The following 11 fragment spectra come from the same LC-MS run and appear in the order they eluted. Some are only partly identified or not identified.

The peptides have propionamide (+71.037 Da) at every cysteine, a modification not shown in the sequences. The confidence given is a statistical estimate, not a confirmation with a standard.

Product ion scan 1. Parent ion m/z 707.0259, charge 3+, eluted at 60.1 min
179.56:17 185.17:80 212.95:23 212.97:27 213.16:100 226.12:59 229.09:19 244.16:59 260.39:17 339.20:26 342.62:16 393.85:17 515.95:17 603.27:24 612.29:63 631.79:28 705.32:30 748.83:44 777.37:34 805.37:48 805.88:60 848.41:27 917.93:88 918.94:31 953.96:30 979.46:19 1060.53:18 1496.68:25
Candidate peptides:
* VLAPQISFGPEMASEEERK selected as M+1 (99%)
Assigned peaks:
m/z 185.17: a2
m/z 213.16: b2
m/z 226.12: int. PQ
m/z 339.20: int. PQI
m/z 603.27: y10 2+
m/z 612.29: y16 3+
m/z 631.79: y11 2+
m/z 705.32: y12 2+
m/z 748.83: y13 2+
m/z 777.37: y6
m/z 805.37: y14 2+
m/z 805.88: y14 2+ iso1
m/z 848.41: y7
m/z 917.93: y16 2+
m/z 979.46: y8
m/z 1496.68: y13

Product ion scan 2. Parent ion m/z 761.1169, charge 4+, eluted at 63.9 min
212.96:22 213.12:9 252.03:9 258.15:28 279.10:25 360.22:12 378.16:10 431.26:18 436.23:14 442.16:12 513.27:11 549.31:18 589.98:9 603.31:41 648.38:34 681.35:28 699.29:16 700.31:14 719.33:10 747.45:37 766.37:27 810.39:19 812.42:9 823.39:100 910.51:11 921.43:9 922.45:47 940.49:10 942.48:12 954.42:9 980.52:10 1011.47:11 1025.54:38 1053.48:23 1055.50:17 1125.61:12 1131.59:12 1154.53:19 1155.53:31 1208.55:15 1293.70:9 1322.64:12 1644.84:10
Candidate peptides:
* TGVYYDPSCTQNVN(+0.98)HGVLVVGYGNLDGK (35%)
* TGVYYDPSCTQN(+0.98)VNHGVLVVGYGNLDGK (30%)
* TGVYYDPSCTQNVNHGVLVVGYGNLDGK selected as M+1 (15%)
* TGVYYDPSCTQ(+0.98)NVNHGVLVVGYGNLDGK (10%)
Assigned peaks, assuming the first:
m/z 258.15: b3
m/z 603.31: y6
m/z 699.29: b6
m/z 766.37: y7
m/z 812.42: y16-H2O 2+
m/z 823.39: y8
m/z 922.45: y9
m/z 942.48: y18 2+
m/z 954.42: b17 2+

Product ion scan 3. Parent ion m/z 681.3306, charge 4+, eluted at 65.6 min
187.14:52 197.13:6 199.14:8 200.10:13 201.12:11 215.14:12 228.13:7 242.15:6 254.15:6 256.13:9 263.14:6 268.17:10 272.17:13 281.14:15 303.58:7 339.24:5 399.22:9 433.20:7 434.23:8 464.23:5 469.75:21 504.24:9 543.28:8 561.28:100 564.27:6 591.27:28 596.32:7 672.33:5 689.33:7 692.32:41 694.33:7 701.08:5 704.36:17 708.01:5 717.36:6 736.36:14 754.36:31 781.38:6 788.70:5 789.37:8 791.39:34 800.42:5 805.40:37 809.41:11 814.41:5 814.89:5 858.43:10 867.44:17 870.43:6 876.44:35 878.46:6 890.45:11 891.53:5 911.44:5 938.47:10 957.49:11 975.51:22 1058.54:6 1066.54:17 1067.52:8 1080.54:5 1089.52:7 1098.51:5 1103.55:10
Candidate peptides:
* TITSQWKEEDASLSSPAVVMPTMGR selected as M+1 (50%)
* TITSQ(+0.98)WKEEDASLSSPAVVMPTMGR (40%)
Assigned peaks, assuming the first:
m/z 187.14: a2
m/z 197.13: b2-H2O
m/z 215.14: b2
m/z 256.13: int. SPA
m/z 268.17: int. PAV
m/z 281.14: y5 2+
m/z 464.23: y4
m/z 543.28: y5-H2O
m/z 561.28: y5
m/z 692.32: y6
m/z 717.36: b6
m/z 736.36: b13-H2O 2+
m/z 791.39: y7
m/z 890.45: y8
m/z 1058.54: y10

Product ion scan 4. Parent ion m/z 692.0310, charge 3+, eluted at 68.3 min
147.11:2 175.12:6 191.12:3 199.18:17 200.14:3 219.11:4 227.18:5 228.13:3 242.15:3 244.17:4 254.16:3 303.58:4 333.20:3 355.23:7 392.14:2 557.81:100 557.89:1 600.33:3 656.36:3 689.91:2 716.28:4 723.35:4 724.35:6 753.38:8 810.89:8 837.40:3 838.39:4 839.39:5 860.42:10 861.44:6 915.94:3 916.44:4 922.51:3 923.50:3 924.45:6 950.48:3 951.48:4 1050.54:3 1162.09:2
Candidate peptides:
* LLQVDFEDPRPSFNQLR (90%)
Specificity: one end was not made by the enzyme
Assigned peaks:
m/z 175.12: y1
m/z 199.18: a2
m/z 200.14: int. QV-CO
m/z 227.18: b2
m/z 228.13: int. QV
m/z 242.15: int. LQ
m/z 254.16: int. PR
m/z 355.23: b3
m/z 392.14: int. DFE
m/z 557.81: y9 2+
m/z 753.38: y12 2+
m/z 810.89: y13 2+
m/z 860.42: y14 2+
m/z 915.94: y15-NH3 2+
m/z 916.44: y15-NH3 2+ iso1
m/z 924.45: y15 2+
m/z 950.48: b16 2+

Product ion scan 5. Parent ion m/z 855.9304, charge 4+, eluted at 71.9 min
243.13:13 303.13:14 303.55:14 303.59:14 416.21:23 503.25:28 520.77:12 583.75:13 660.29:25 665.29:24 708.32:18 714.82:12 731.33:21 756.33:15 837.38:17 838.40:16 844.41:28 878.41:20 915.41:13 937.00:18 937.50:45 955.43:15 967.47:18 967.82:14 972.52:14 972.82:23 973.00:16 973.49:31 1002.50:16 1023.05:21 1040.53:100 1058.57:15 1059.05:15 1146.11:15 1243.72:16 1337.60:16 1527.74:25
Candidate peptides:
* SSQLSPGTNEQSSATAGDSEQIAELKQELATLK selected as M+2 (85%)
Assigned peaks:
m/z 303.13: b3
m/z 416.21: b4
m/z 503.25: b5
m/z 937.00: y17 2+
m/z 972.52: y18 2+
m/z 972.82: y28 3+
m/z 1023.05: y19 2+
m/z 1058.57: y20 2+
m/z 1243.72: y11

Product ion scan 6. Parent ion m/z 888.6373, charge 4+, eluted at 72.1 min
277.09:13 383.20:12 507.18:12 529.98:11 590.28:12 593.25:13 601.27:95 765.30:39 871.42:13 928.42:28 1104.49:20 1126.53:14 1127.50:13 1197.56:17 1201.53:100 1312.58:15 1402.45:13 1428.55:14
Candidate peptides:
* LGLGIDEDDPTADDSSAAVTEEM(+15.99)PPLEGDDDTSR selected as M+2 (60%)
Assigned peaks:
m/z 277.09: int. EM(+15.99)
m/z 593.25: y5
m/z 601.27: y11 2+
m/z 765.30: y7
m/z 928.42: b9
m/z 1104.49: y10
m/z 1126.53: b11
m/z 1197.56: b12
m/z 1201.53: y11
m/z 1312.58: b13

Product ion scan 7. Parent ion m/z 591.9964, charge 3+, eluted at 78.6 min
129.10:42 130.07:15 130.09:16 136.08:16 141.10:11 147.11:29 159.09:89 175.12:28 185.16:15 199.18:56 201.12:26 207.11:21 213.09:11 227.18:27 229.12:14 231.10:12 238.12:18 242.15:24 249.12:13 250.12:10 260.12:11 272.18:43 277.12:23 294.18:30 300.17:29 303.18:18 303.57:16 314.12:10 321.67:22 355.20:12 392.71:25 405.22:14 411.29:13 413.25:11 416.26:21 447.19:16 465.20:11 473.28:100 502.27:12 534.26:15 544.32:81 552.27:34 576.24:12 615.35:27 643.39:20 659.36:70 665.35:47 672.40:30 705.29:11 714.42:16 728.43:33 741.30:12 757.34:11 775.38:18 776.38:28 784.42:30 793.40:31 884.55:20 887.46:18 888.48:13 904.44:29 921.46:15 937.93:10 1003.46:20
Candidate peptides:
* IPSGLFIPSM(+15.99)AVGAIAGR selected as M+1 (98%)
Assigned peaks:
m/z 175.12: y1
m/z 303.18: y3
m/z 355.20: b4
m/z 416.26: y4
m/z 544.32: y6
m/z 615.35: b6
m/z 643.39: y7
m/z 714.42: y8
m/z 728.43: b7

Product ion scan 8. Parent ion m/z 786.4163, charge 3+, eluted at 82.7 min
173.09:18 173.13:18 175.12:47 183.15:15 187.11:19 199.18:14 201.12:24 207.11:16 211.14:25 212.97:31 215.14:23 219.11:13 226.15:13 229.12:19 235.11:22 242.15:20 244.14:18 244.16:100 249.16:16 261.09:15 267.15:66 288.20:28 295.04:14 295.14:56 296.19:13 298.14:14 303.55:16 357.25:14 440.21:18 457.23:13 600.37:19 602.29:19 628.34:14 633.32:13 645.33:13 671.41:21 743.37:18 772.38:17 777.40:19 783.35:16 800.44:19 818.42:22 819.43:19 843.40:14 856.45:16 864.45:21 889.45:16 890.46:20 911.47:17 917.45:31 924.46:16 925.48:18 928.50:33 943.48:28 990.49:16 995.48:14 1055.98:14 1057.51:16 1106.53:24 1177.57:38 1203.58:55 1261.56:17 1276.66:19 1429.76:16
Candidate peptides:
* LSLHEYLSMELLQEAGVSIPK (99%)
Specificity: one end was not made by the enzyme
Assigned peaks:
m/z 173.13: a2
m/z 201.12: b2
m/z 226.15: y2-H2O
m/z 244.16: y2
m/z 357.25: y3
m/z 600.37: y6
m/z 602.29: b10 2+
m/z 671.41: y7
m/z 743.37: b6
m/z 800.44: y8
m/z 856.45: b7
m/z 911.47: y9-NH3
m/z 925.48: b8-H2O
m/z 928.50: y9
m/z 943.48: b8
m/z 1203.58: b10
m/z 1429.76: b12

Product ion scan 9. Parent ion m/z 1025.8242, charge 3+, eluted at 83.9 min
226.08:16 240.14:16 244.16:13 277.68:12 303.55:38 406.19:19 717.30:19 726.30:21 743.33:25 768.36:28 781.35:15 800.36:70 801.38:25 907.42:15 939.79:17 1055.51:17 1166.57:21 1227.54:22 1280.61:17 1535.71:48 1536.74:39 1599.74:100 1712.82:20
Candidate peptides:
* GNQTENVYIELTLPQFYSFLHEM(+15.99)ER selected as M+1 (85%)
Assigned peaks:
m/z 717.30: y5
m/z 726.30: b7-NH3
m/z 743.33: b7
m/z 768.36: y12-CH4SO 2+
m/z 800.36: y12 2+
m/z 907.42: y14 2+
m/z 1166.57: y18 2+
m/z 1227.54: y9
m/z 1599.74: y12
m/z 1712.82: y13

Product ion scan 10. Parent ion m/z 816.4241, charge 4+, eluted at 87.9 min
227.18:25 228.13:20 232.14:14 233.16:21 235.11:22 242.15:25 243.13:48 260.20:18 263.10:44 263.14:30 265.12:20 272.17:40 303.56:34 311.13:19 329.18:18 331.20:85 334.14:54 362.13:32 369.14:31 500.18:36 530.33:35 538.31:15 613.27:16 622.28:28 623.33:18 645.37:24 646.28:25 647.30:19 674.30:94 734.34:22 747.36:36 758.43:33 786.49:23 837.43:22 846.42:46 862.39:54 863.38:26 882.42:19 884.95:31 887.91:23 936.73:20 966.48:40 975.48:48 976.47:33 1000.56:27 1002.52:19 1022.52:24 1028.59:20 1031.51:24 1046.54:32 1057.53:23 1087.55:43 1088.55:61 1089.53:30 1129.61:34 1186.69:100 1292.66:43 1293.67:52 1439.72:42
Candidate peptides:
* AKEEFQELLLEYSELFYELELDAKPSK selected as M+1 (90%)
Assigned peaks:
m/z 329.18: b3
m/z 331.20: y3
m/z 530.33: y5
m/z 645.37: y6
m/z 758.43: y7
m/z 846.42: b14-H2O 2+
m/z 862.39: b7
m/z 884.95: y15 2+
m/z 966.48: y16 2+
m/z 975.48: b8
m/z 976.47: b16-H2O 2+
m/z 1000.56: y9
m/z 1087.55: y18 2+
m/z 1088.55: b9
m/z 1129.61: y10
m/z 1292.66: y11
m/z 1293.67: y11 iso1
m/z 1439.72: y12

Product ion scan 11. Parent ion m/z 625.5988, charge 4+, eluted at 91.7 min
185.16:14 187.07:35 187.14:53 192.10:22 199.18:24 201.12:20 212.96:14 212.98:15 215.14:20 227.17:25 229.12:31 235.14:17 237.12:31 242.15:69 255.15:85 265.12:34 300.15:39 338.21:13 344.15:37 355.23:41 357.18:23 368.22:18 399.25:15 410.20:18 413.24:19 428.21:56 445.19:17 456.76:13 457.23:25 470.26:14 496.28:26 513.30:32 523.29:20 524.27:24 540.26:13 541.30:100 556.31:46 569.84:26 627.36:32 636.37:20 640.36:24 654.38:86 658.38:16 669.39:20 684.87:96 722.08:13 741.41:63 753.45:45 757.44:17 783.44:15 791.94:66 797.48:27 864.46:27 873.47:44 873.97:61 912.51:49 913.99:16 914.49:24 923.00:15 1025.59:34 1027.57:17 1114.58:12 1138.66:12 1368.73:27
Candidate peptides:
* ADIQLLVYTIDDLIDKLSTIVH selected as M+1 (99%)
Assigned peaks:
m/z 187.07: b2
m/z 187.14: int. TI-CO
m/z 199.18: int. LL-CO
m/z 201.12: int. LS
m/z 215.14: int. TI
m/z 227.17: int. LL
m/z 229.12: int. DI
m/z 235.14: y4 2+
m/z 237.12: int. YT-CO
m/z 242.15: int. IQ
m/z 255.15: y2
m/z 265.12: int. YT
m/z 300.15: b3
m/z 344.15: int. IDD
m/z 355.23: int. IQL
m/z 357.18: int. DIQ
m/z 368.22: y3
m/z 399.25: y7 2+
m/z 410.20: b4-H2O
m/z 428.21: b4
m/z 445.19: int. TIDD
m/z 456.76: y8 2+
m/z 457.23: int. IDDL
m/z 470.26: int. DIQL
m/z 513.30: y9 2+
m/z 523.29: b5-H2O
m/z 524.27: b5-NH3
m/z 541.30: b5
m/z 556.31: y5
m/z 569.84: y10 2+
m/z 627.36: y11 2+
m/z 636.37: b6-H2O
m/z 654.38: b6
m/z 669.39: y6
m/z 684.87: y12 2+
m/z 741.41: y13 2+
m/z 753.45: b7
m/z 791.94: y14 2+
m/z 797.48: y7
m/z 864.46: y15-H2O 2+
m/z 873.47: y15 2+
m/z 873.97: y15 2+ iso1
m/z 912.51: y8
m/z 913.99: y16-H2O 2+
m/z 914.49: y16-NH3 2+
m/z 923.00: y16 2+
m/z 1025.59: y9
m/z 1027.57: y18-NH3 2+
m/z 1368.73: y12

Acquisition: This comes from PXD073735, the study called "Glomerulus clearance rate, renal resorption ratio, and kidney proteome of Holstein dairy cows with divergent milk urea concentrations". The sample derives from Bos taurus. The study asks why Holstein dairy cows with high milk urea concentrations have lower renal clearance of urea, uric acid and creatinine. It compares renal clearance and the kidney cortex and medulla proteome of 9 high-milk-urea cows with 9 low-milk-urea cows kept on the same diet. Protein cleavage by trypsin. The instrument was Q Exactive HF.